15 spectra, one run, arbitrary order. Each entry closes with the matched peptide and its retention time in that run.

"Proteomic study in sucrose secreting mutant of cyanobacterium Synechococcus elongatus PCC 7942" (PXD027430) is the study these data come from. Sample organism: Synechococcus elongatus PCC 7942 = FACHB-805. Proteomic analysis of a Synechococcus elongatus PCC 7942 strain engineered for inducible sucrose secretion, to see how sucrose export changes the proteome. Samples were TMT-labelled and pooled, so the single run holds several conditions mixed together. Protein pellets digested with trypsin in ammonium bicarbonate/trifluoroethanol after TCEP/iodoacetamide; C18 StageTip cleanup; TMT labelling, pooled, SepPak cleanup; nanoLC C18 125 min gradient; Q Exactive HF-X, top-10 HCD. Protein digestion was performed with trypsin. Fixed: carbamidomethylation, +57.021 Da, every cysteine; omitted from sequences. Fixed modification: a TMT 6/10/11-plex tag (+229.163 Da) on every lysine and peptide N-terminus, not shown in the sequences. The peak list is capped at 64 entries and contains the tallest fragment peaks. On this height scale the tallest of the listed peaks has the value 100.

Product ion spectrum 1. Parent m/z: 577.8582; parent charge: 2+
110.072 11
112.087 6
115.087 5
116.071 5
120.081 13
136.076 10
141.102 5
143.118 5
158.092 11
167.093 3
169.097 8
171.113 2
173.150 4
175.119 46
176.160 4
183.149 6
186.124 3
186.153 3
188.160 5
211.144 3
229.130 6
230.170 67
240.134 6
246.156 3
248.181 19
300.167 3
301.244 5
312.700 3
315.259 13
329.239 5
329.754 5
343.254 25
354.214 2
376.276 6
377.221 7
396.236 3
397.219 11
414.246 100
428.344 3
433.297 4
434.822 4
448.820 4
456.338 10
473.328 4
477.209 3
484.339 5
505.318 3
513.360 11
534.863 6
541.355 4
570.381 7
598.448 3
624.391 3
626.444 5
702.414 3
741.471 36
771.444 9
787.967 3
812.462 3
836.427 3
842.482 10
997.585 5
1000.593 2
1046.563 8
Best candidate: LIGIDPAAR 99%
Fragment annotation:
* 112.087 = immonium R-17
* 141.102 = internal-PA-28
* 143.118 = internal-IG-28
* 158.092 = y(1)-17
* 169.097 = internal-PA
* 171.113 = internal-IG
* 175.119 = y(1)
* 229.130 = y(2)-17
* 230.170 = tag ion
* 240.134 = internal-PAA
* 246.156 = y(2)
* 300.167 = y(3)-17
* 315.259 = a(1)
* 343.254 = b(1)
* 396.236 = y(4)-18
* 397.219 = y(4)-17
* 414.246 = y(4)
* 428.344 = a(2)
* 456.338 = b(2)
* 513.360 = b(3)
* 598.448 = a(4)
* 626.444 = b(4)
* 741.471 = b(5)
* 812.462 = y(8)
Elution time: 53.7 minutes

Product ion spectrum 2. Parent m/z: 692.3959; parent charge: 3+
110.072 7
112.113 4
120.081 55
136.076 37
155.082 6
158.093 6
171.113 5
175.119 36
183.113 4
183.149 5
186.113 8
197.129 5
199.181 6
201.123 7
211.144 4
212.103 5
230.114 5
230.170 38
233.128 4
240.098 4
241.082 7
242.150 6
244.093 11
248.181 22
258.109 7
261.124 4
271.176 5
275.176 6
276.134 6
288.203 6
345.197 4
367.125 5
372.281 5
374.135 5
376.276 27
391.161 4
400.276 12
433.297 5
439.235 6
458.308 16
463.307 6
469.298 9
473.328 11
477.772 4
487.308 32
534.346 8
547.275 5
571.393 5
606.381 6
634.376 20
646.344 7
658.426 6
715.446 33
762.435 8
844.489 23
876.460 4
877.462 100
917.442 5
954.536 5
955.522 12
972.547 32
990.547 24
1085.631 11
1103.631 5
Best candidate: GLSFQDLIQEGSLGLIR 99%
Fragment annotation:
* 120.081 = immonium F
* 158.093 = y(1)-17
* 171.113 = internal-LG
* 175.119 = y(1)
* 183.113 = internal-LS-18
* 201.123 = internal-LS
* 230.114 = internal-QE-28
* 230.170 = tag ion
* 240.098 = internal-QE-18
* 242.150 = internal-IQ
* 244.093 = internal-QD
* 258.109 = internal-QE
* 271.176 = y(2)-17
* 276.134 = internal-FQ
* 288.203 = y(2)
* 372.281 = a(2)
* 391.161 = internal-FQD
* 400.276 = b(2)
* 458.308 = y(4)
* 469.298 = b(3)-18
* 477.772 = y(9)-18^2
* 487.308 = b(3)
* 571.393 = y(5)
* 606.381 = a(4)
* 634.376 = b(4)
* 658.426 = y(6)
* 715.446 = y(7)
* 762.435 = b(5)
* 844.489 = y(8)
* 877.462 = b(6)
* 954.536 = y(9)-18
* 955.522 = y(9)-17
* 972.547 = y(9)
* 990.547 = b(7)
* 1085.631 = y(10)
* 1103.631 = b(8)
Elution time: 101.9 minutes

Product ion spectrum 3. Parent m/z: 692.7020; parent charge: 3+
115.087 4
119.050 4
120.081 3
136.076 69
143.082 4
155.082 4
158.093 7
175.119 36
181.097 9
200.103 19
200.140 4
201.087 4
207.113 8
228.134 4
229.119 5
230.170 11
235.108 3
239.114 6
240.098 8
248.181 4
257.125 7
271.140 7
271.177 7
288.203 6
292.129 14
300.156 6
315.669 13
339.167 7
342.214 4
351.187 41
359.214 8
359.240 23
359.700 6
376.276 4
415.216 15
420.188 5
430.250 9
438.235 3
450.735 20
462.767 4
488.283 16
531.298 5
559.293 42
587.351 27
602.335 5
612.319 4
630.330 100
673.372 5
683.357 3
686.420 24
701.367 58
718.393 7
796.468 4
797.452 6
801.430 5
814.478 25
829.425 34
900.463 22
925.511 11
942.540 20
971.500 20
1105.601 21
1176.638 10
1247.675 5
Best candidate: EAEAAQAAYQQVVEALR 99%
Fragment annotation:
* 115.087 = internal-AA-28
* 136.076 = immonium Y
* 143.082 = internal-AA
* 158.093 = y(1)-17
* 175.119 = y(1)
* 200.103 = internal-AQ
* 200.140 = internal-QV-28
* 201.087 = internal-AE
* 207.113 = internal-AY-28
* 228.134 = internal-QV
* 229.119 = internal-VE
* 230.170 = tag ion
* 235.108 = internal-AY
* 257.125 = internal-QQ
* 271.140 = internal-AAQ
* 271.177 = y(2)-17
* 288.203 = y(2)
* 292.129 = internal-YQ
* 300.156 = internal-VEA
* 342.214 = y(3)-17
* 359.214 = b(1)
* 359.240 = y(3)
* 420.188 = internal-YQQ
* 430.250 = b(2)
* 462.767 = y(8)-18^2
* 488.283 = y(4)
* 531.298 = a(3)
* 559.293 = b(3)
* 587.351 = y(5)
* 602.335 = a(4)
* 612.319 = b(4)-18
* 630.330 = b(4)
* 673.372 = a(5)
* 683.357 = b(5)-18
* 686.420 = y(6)
* 701.367 = b(5)
* 796.468 = y(7)-18
* 797.452 = y(7)-17
* 801.430 = a(6)
* 814.478 = y(7)
* 829.425 = b(6)
* 900.463 = b(7)
* 925.511 = y(8)-17
* 942.540 = y(8)
* 971.500 = b(8)
* 1105.601 = y(9)
* 1176.638 = y(10)
* 1247.675 = y(11)
Elution time: 81.4 minutes

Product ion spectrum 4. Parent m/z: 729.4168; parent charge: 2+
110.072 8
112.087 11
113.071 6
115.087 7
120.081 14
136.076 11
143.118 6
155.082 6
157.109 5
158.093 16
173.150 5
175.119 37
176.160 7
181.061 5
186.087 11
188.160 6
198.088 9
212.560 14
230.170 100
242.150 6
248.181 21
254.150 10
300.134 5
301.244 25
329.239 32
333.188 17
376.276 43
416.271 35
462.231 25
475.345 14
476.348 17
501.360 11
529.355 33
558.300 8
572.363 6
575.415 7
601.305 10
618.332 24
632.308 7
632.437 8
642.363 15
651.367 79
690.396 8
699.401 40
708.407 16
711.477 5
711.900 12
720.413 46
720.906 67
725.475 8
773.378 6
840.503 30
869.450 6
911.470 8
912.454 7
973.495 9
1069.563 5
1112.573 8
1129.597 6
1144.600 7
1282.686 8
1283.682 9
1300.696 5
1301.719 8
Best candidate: VSLPVDRETGR 99%
Fragment annotation:
* 112.087 = immonium R-17
* 157.109 = y(1)-18
* 158.093 = y(1)-17
* 175.119 = y(1)
* 230.170 = tag ion
* 301.244 = a(1)
* 329.239 = b(1)
* 333.188 = y(3)
* 416.271 = b(2)
* 462.231 = y(4)
* 501.360 = a(3)
* 529.355 = b(3)
* 601.305 = y(5)-17
* 618.332 = y(5)
* 642.363 = b(10)^2
* 720.413 = prec-18^2
* 720.906 = prec-17^2
* 725.475 = b(5)
* 840.503 = b(6)
* 911.470 = y(8)-18
* 912.454 = y(8)-17
* 1112.573 = y(10)-17
* 1129.597 = y(10)
Elution time: 30.2 minutes

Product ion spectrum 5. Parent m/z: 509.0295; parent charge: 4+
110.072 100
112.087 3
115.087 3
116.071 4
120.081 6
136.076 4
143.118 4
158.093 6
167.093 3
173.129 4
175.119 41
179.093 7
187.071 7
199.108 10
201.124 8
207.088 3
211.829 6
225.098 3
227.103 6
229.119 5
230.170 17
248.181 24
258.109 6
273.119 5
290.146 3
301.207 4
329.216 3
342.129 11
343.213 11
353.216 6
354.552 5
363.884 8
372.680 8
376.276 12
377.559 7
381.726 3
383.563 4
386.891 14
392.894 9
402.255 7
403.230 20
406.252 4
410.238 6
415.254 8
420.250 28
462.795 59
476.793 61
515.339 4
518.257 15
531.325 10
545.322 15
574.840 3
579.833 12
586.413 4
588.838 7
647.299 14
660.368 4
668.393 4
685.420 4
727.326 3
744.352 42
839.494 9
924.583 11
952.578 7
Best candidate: GRLEPGIHSIPEDLDR 99%
Fragment annotation:
* 110.072 = immonium H
* 112.087 = immonium R-17
* 158.093 = y(1)-17
* 173.129 = internal-SI-28
* 175.119 = y(1)
* 199.108 = internal-EP-28
* 201.124 = internal-SI
* 207.088 = internal-HS-18
* 225.098 = internal-HS
* 227.103 = internal-EP
* 229.119 = internal-DL
* 230.170 = tag ion
* 273.119 = y(2)-17
* 290.146 = y(2)
* 342.129 = internal-PED
* 343.213 = b(4)^2
* 363.884 = b(8)^3
* 372.680 = y(6)^2
* 392.894 = b(9)^3
* 403.230 = y(3)
* 420.250 = b(6)^2
* 476.793 = b(7)^2
* 518.257 = y(4)
* 545.322 = b(8)^2
* 579.833 = b(9)-18^2
* 588.838 = b(9)^2
* 647.299 = y(5)
* 668.393 = b(4)-17
* 685.420 = b(4)
* 727.326 = y(6)-17
* 744.352 = y(6)
* 839.494 = b(6)
* 924.583 = a(7)
* 952.578 = b(7)
Elution time: 37.0 minutes

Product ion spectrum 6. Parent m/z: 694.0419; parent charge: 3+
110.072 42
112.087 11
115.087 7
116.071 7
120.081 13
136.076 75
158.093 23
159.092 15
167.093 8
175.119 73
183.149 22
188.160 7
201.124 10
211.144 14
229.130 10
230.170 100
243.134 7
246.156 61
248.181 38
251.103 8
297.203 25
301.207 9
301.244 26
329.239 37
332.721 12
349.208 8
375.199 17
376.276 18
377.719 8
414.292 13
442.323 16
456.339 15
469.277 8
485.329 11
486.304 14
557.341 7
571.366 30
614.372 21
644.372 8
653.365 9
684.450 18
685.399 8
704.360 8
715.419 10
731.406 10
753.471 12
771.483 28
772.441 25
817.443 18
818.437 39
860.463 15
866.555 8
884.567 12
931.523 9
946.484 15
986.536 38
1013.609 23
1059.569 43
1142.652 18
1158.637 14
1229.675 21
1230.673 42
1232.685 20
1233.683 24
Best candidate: AIAETGVDYISSSAPITR 99%
Fragment annotation:
* 112.087 = immonium R-17
* 136.076 = immonium Y
* 158.093 = y(1)-17
* 175.119 = y(1)
* 230.170 = tag ion
* 301.207 = b(1)
* 414.292 = b(2)
* 469.277 = y(4)-17
* 485.329 = b(3)
* 486.304 = y(4)
* 557.341 = y(5)
* 614.372 = b(4)
* 644.372 = y(6)
* 715.419 = b(5)
* 731.406 = y(7)
* 772.441 = b(6)
* 818.437 = y(8)
* 931.523 = y(9)
* 986.536 = b(8)
Elution time: 63.7 minutes

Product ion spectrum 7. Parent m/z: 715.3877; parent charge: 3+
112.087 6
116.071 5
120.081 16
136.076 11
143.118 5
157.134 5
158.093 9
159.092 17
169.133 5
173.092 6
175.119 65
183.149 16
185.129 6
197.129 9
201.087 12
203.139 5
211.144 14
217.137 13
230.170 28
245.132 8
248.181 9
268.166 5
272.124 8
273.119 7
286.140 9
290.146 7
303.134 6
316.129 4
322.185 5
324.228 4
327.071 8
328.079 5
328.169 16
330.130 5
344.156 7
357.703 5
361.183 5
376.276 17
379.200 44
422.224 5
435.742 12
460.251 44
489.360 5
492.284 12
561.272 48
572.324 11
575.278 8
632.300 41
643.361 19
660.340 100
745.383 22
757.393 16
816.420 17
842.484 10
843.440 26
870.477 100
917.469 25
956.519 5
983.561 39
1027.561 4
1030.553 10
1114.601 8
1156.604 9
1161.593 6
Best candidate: ESDVPIIMLTALGDVADR 99%
Fragment annotation:
* 112.087 = immonium R-17
* 157.134 = internal-AL-28
* 158.093 = y(1)-17
* 169.133 = internal-VP-28
* 173.092 = internal-TA
* 175.119 = y(1)
* 183.149 = internal-PI-28
* 185.129 = internal-AL
* 197.129 = internal-VP
* 211.144 = internal-PI
* 217.137 = internal-IM-28
* 230.170 = tag ion
* 245.132 = internal-IM
* 272.124 = internal-GDV
* 273.119 = y(2)-17
* 286.140 = internal-LGD
* 290.146 = y(2)
* 324.228 = internal-PII
* 344.156 = y(3)-17
* 361.183 = y(3)
* 460.251 = y(4)
* 561.272 = b(3)
* 575.278 = y(5)
* 632.300 = y(6)
* 660.340 = b(4)
* 745.383 = y(7)
* 757.393 = b(5)
* 816.420 = y(8)
* 842.484 = a(6)
* 870.477 = b(6)
* 917.469 = y(9)
* 983.561 = b(7)
* 1030.553 = y(10)
* 1114.601 = b(8)
* 1161.593 = y(11)
Elution time: 103.6 minutes

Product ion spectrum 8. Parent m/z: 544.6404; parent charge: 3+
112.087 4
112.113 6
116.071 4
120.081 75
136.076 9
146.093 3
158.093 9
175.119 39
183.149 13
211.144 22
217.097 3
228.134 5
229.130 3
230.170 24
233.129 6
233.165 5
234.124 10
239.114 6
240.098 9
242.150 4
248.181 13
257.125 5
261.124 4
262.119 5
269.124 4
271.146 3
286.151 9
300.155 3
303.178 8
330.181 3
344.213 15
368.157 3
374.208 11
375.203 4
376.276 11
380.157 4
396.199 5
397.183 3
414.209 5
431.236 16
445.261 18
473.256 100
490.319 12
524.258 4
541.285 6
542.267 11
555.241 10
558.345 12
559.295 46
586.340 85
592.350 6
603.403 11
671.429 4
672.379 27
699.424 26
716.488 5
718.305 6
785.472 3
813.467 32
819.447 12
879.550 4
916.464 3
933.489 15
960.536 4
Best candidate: NELINFLQQQR 99%
Fragment annotation:
* 112.087 = immonium R-17
* 120.081 = immonium F
* 158.093 = y(1)-17
* 175.119 = y(1)
* 228.134 = internal-IN
* 229.130 = internal-QQ-28
* 230.170 = tag ion
* 234.124 = internal-NF-28
* 242.150 = internal-LQ
* 257.125 = internal-QQ
* 262.119 = internal-NF
* 286.151 = y(2)-17
* 303.178 = y(2)
* 344.213 = b(1)
* 375.203 = internal-INF
* 414.209 = y(3)-17
* 431.236 = y(3)
* 445.261 = a(2)
* 473.256 = b(2)
* 541.285 = y(4)-18
* 542.267 = y(4)-17
* 558.345 = a(3)
* 559.295 = y(4)
* 586.340 = b(3)
* 671.429 = a(4)
* 672.379 = y(5)
* 699.424 = b(4)
* 785.472 = a(5)
* 813.467 = b(5)
* 819.447 = y(6)
* 916.464 = y(7)-17
* 933.489 = y(7)
* 960.536 = b(6)
Elution time: 71.5 minutes

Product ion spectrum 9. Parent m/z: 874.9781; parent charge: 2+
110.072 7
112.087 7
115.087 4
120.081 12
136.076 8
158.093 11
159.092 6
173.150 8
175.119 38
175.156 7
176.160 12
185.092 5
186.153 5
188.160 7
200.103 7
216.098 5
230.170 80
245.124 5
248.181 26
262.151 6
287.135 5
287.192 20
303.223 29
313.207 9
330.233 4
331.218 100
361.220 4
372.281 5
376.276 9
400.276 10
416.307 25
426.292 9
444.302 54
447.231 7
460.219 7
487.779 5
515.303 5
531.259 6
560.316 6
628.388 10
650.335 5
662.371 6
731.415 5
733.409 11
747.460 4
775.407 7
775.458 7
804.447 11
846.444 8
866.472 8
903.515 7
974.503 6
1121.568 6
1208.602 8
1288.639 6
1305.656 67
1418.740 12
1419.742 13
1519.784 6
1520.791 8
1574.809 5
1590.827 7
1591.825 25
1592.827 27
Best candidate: TLPSFQASQAQVSR 99%
Fragment annotation:
* 112.087 = immonium R-17
* 120.081 = immonium F
* 158.093 = y(1)-17
* 175.119 = y(1)
* 185.092 = internal-PS
* 200.103 = internal-QA
* 216.098 = internal-SQ
* 230.170 = tag ion
* 245.124 = y(2)-17
* 262.151 = y(2)
* 287.135 = internal-QAS
* 303.223 = a(1)
* 331.218 = b(1)
* 361.220 = y(3)
* 416.307 = a(2)
* 426.292 = b(2)-18
* 444.302 = b(2)
* 460.219 = internal-PSFQ
* 531.259 = internal-PSFQA
* 560.316 = y(5)
* 628.388 = b(4)
* 747.460 = a(5)
* 775.407 = y(7)
* 775.458 = b(5)
* 846.444 = y(8)
* 866.472 = prec-17^2
* 903.515 = b(6)
* 974.503 = y(9)
* 1121.568 = y(10)
* 1208.602 = y(11)
* 1288.639 = y(12)-17
* 1305.656 = y(12)
* 1418.740 = y(13)
* 1419.742 = y(13) M+1
Elution time: 47.1 minutes

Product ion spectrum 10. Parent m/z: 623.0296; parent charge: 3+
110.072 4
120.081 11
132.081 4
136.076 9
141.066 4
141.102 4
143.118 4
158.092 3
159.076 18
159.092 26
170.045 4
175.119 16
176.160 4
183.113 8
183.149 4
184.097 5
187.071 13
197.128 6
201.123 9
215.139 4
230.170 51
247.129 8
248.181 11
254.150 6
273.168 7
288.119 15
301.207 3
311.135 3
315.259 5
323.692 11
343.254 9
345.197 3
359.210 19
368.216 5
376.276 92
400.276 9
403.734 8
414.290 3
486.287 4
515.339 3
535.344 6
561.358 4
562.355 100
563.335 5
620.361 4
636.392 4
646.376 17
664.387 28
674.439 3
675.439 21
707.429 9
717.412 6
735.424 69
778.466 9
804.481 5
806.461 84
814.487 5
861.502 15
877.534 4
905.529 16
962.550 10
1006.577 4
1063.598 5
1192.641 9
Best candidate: LGYTAAVTGELWK 99%
Fragment annotation:
* 136.076 = immonium Y
* 141.066 = internal-TG-18
* 159.076 = internal-TG
* 159.092 = immonium W
* 183.113 = internal-VT-18
* 187.071 = internal-GE
* 201.123 = internal-VT
* 230.170 = tag ion
* 273.168 = y(2)-17^2
* 288.119 = internal-TGE
* 315.259 = a(1)
* 343.254 = b(1)
* 376.276 = y(1)
* 400.276 = b(2)
* 535.344 = a(3)
* 562.355 = y(2)
* 563.335 = b(3)
* 636.392 = a(4)
* 646.376 = b(4)-18
* 664.387 = b(4)
* 675.439 = y(3)
* 707.429 = a(5)
* 717.412 = b(5)-18
* 735.424 = b(5)
* 778.466 = a(6)
* 804.481 = y(4)
* 806.461 = b(6)
* 861.502 = y(5)
* 877.534 = a(7)
* 905.529 = b(7)
* 962.550 = y(6)
* 1006.577 = b(8)
* 1063.598 = b(9)
* 1192.641 = b(10)
Elution time: 76.9 minutes

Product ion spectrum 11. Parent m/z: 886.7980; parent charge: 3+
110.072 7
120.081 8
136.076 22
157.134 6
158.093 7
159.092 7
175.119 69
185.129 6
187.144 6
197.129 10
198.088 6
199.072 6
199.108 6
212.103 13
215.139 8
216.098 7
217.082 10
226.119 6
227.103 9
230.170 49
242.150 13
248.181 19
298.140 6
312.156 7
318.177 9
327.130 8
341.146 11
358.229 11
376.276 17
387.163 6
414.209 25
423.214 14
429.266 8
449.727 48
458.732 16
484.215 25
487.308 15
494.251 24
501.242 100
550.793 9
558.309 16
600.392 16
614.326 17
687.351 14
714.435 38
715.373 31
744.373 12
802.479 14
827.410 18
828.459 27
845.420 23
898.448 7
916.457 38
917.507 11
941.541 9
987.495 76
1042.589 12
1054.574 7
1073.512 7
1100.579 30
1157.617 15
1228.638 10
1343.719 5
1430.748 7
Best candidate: QAEEGTAALQSSVDTLITIPNDR 99%
Fragment annotation:
* 157.134 = internal-AL-28
* 158.093 = y(1)-17
* 175.119 = y(1)
* 185.129 = internal-AL
* 187.144 = internal-TL-28
* 197.129 = internal-TL-18
* 198.088 = internal-QS-18
* 199.072 = internal-DT-18
* 212.103 = internal-PN
* 215.139 = internal-TL
* 216.098 = internal-QS
* 217.082 = internal-DT
* 230.170 = tag ion
* 242.150 = internal-LQ
* 327.130 = internal-PND
* 358.229 = b(1)
* 387.163 = y(3)-17
* 429.266 = b(2)
* 484.215 = y(4)-17
* 501.242 = y(4)
* 558.309 = b(3)
* 614.326 = y(5)
* 687.351 = b(4)
* 715.373 = y(6)
* 744.373 = b(5)
* 827.410 = b(6)-18
* 828.459 = y(7)
* 845.420 = b(6)
* 898.448 = b(7)-18
* 916.457 = b(7)
* 941.541 = y(8)
* 987.495 = b(8)
* 1042.589 = y(9)
* 1100.579 = b(9)
* 1157.617 = y(10)
* 1228.638 = b(10)
* 1343.719 = y(12)
* 1430.748 = y(13)
Elution time: 79.3 minutes

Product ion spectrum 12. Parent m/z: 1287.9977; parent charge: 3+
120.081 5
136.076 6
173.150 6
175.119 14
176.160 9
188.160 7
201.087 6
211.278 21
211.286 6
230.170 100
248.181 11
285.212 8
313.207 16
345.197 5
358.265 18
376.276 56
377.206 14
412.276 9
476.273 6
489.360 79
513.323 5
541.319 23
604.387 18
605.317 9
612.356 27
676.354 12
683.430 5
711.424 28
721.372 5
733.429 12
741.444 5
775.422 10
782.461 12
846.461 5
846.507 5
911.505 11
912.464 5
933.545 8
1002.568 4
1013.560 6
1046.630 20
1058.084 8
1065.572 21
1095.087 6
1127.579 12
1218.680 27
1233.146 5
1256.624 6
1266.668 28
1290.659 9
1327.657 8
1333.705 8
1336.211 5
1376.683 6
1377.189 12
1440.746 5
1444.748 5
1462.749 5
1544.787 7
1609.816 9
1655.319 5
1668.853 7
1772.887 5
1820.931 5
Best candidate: M(+15.99)VEAVAETDEALLDKYFEDGDLSIEDIK 99%
Fragment annotation:
* 120.081 = immonium F
* 136.076 = immonium Y
* 201.087 = internal-EA
* 230.170 = tag ion
* 358.265 = y(1)-18
* 376.276 = y(1)
* 377.206 = b(1)
* 412.276 = b(2)-64
* 476.273 = b(2)
* 489.360 = y(2)
* 541.319 = b(3)-64
* 604.387 = y(3)
* 605.317 = b(3)
* 612.356 = b(4)-64
* 676.354 = b(4)
* 711.424 = b(5)-64
* 733.429 = y(4)
* 775.422 = b(5)
* 782.461 = b(6)-64
* 846.461 = b(6)
* 846.507 = y(5)
* 911.505 = b(7)-64
* 933.545 = y(6)
* 1046.630 = y(7)
* 1065.572 = y(14)^2
* 1127.579 = b(9)-64
* 1218.680 = y(9)
* 1256.624 = b(18)-17^2
* 1266.668 = prec-64^3
* 1327.657 = b(11)-64
* 1333.705 = y(10)
* 1336.211 = y(19)^2
* 1440.746 = b(12)-64
* 1444.748 = y(11)-18
* 1462.749 = y(11)
* 1609.816 = y(12)
* 1668.853 = b(14)-64
* 1772.887 = y(13)
Elution time: 98.6 minutes

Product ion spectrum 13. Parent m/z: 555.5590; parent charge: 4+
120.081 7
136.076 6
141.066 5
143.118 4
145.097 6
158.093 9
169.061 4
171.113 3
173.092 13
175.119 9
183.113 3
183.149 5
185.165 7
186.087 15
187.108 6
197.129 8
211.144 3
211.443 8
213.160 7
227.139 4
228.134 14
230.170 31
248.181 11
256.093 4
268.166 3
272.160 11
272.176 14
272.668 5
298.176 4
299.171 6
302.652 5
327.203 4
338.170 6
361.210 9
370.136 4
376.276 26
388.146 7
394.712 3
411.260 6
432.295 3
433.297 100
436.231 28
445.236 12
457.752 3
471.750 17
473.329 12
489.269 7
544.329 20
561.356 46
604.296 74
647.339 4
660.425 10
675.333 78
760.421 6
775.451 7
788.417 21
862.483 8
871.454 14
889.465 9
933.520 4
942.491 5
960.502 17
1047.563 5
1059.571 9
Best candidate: MQDAITAVINASDVQGK 99%
Fragment annotation:
* 143.118 = internal-AV-28
* 145.097 = internal-TA-28
* 158.093 = internal-NA-28
* 171.113 = internal-AV
* 173.092 = internal-TA
* 185.165 = internal-VI-28
* 186.087 = internal-NA
* 213.160 = internal-VI
* 228.134 = internal-IN
* 230.170 = tag ion
* 272.160 = internal-TAV
* 272.668 = y(3)-17^2
* 299.171 = internal-INA
* 327.203 = internal-VIN
* 361.210 = b(1)
* 376.276 = y(1)
* 388.146 = internal-NASD
* 433.297 = y(2)
* 489.269 = b(2)
* 544.329 = y(3)-17
* 561.356 = y(3)
* 604.296 = b(3)
* 647.339 = a(4)
* 660.425 = y(4)
* 675.333 = b(4)
* 760.421 = a(5)
* 775.451 = y(5)
* 788.417 = b(5)
* 862.483 = y(6)
* 871.454 = b(6)-18
* 889.465 = b(6)
* 933.520 = y(7)
* 942.491 = b(7)-18
* 960.502 = b(7)
* 1047.563 = y(8)
* 1059.571 = b(8)
Elution time: 82.2 minutes

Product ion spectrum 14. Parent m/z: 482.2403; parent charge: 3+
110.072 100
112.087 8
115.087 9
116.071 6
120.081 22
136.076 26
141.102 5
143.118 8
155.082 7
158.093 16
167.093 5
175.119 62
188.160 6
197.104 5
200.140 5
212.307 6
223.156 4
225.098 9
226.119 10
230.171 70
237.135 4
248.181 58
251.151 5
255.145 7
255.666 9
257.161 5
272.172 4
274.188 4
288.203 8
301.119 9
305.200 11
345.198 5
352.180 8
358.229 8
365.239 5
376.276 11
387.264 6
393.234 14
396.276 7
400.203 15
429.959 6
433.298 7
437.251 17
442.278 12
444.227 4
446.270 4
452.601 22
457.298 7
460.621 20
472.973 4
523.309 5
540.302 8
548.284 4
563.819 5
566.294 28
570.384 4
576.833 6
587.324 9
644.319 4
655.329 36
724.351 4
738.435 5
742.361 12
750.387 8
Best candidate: YFDSHEYVR 99%
Fragment annotation:
* 110.072 = immonium H
* 112.087 = immonium R-17
* 120.081 = immonium F
* 136.076 = immonium Y
* 158.093 = y(1)-17
* 175.119 = y(1)
* 197.104 = internal-SH-28
* 225.098 = internal-SH
* 230.171 = tag ion
* 257.161 = y(2)-17
* 274.188 = y(2)
* 352.180 = y(5)^2
* 365.239 = a(1)
* 393.234 = b(1)
* 437.251 = y(3)
* 540.302 = b(2)
* 548.284 = y(4)-18
* 566.294 = y(4)
* 655.329 = b(3)
* 724.351 = b(4)-18
* 742.361 = b(4)
Elution time: 33.6 minutes

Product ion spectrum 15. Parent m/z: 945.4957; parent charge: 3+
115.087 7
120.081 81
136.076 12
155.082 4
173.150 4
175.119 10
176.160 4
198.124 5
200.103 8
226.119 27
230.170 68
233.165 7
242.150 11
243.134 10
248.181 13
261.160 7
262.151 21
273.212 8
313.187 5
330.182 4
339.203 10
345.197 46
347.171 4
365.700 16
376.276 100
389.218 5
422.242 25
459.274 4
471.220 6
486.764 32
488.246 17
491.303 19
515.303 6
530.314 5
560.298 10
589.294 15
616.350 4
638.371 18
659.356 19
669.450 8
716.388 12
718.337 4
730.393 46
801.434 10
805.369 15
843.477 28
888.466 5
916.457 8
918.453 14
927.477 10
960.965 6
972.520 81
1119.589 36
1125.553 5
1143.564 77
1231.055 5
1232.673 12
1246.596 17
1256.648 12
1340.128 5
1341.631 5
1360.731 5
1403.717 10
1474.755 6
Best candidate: TQAEALEFLQAFLPQLSETPESR 99%
Fragment annotation:
* 120.081 = immonium F
* 175.119 = y(1)
* 198.124 = internal-PQ-28
* 200.103 = internal-QA
* 226.119 = internal-PQ
* 230.170 = tag ion
* 233.165 = internal-FL-28
* 242.150 = internal-LQ
* 243.134 = internal-LE
* 261.160 = internal-FL
* 262.151 = y(2)
* 313.187 = internal-LQA
* 339.203 = internal-LPQ
* 347.171 = internal-QAF
* 389.218 = internal-FLQ
* 459.274 = b(2)
* 471.220 = y(4)-17
* 488.246 = y(4)
* 530.314 = b(3)
* 589.294 = y(5)
* 659.356 = b(4)
* 718.337 = y(6)
* 730.393 = b(5)
* 805.369 = y(7)
* 843.477 = b(6)
* 918.453 = y(8)
* 972.520 = b(7)
* 1119.589 = b(8)
* 1125.553 = y(10)-18
* 1143.564 = y(10)
* 1232.673 = b(9)
* 1256.648 = y(11)
* 1360.731 = b(10)
* 1403.717 = y(12)
* 1474.755 = y(13)
Elution time: 117.3 minutes